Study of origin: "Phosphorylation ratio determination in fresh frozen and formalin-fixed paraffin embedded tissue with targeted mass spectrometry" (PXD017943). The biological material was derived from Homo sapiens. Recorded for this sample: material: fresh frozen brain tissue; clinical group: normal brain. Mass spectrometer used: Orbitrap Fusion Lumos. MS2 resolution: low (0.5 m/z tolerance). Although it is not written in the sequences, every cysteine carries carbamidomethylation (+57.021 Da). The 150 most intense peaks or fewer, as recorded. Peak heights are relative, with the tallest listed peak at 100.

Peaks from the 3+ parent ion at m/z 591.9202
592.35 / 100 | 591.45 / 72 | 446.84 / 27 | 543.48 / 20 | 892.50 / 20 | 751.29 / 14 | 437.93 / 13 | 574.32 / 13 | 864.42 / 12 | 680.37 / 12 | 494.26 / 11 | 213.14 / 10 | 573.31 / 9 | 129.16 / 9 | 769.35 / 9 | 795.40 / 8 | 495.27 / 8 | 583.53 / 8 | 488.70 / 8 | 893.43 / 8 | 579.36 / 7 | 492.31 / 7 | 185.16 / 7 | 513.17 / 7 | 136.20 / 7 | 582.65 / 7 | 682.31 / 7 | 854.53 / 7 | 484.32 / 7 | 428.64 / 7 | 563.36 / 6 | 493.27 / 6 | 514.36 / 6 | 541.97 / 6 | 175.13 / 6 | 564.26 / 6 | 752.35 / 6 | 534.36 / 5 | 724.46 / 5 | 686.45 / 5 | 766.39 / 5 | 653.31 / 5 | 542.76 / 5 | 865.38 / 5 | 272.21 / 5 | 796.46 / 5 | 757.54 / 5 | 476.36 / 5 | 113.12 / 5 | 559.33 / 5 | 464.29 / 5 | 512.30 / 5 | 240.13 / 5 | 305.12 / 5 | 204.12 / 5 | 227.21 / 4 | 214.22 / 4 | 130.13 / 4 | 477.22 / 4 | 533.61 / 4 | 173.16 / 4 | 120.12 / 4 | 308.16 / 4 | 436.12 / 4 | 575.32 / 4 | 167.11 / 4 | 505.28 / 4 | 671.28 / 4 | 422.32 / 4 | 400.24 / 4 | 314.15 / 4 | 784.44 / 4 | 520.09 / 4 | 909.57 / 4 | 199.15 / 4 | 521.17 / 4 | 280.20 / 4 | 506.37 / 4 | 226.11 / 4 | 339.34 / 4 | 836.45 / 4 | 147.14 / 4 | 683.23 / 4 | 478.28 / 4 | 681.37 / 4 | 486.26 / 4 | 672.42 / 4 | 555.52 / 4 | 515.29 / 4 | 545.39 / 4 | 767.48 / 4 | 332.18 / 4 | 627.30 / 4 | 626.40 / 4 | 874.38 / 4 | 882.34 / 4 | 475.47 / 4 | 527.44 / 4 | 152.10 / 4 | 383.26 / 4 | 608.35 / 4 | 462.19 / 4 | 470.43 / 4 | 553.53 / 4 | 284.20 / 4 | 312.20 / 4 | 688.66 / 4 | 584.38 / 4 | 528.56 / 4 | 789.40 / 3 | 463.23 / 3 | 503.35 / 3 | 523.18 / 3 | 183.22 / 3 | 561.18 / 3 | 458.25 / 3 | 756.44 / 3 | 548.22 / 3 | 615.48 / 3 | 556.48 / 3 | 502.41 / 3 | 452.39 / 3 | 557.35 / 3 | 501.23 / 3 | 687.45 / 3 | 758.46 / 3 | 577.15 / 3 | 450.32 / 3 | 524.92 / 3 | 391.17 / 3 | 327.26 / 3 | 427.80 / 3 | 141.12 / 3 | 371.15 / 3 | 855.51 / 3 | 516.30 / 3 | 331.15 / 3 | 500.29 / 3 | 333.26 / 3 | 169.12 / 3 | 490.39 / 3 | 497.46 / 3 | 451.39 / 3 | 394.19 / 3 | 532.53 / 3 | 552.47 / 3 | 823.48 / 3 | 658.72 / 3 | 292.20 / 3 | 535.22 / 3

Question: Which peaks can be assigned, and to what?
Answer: 446.84 y8++, 892.50 y8, 751.29 b6-H2O or b14-H3PO4++, 680.37 y6, 129.16 a1, 769.35 b6, 795.40 y7, 893.43 y8 13C, 579.36 y5, 492.31 y4, 682.31 b5, 175.13 y1, 796.46 y7 13C, 683.23 b5 13C, 681.37 y6 13C, 882.34 b7, 503.35 y9++, 391.17 y3, 490.39 b8++

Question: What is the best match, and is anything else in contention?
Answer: RGS[Phospho]WDSLPDTSTTDR (confidence 95%)

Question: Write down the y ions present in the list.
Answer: y1, y3, y4, y5, y6, y7, y8 and y9.

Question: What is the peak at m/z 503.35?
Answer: Assignment for m/z 503.35: y9++, i.e. the last 9 residues (LPDTSTTDR), charge 2+.

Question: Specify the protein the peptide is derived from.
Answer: Leucine rich adaptor protein 1 (LURAP1, Q96LR2), residues 124 to 138.

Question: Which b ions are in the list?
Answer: b5, b6, b7 and b8.